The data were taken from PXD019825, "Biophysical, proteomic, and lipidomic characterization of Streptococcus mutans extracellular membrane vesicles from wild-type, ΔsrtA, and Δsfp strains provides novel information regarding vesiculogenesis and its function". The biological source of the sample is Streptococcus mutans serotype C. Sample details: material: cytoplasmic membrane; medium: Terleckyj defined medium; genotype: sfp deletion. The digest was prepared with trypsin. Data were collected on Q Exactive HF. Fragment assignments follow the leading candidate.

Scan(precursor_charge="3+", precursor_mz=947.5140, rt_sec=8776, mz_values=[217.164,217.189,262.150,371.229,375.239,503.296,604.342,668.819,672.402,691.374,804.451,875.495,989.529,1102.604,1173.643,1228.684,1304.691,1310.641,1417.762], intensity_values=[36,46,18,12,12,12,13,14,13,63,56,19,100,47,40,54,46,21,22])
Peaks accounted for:
262.150 → y(2)
375.239 → y(3)
503.296 → y(4)
604.342 → y(5)
691.374 → y(6)
804.451 → y(7)
875.495 → y(8)
989.529 → y(9)
1102.604 → y(10)
1173.643 → y(11)
1304.691 → y(12)
1417.762 → y(13)
371.229 → b(3)
1310.641 → b(12)
Interpretation: EKLPQADNETIAILMAINALSTQLSR (confidence 0.99)
Elemental formula: C122H210N34O41S; Cleavages seen: 14 of 25; Source protein: Cell division protein ZapA (IGS65_009120, A0AAX1K245); Location: 43-68; Organism: Streptococcus mutans; Neutral mass: 2839.520 Da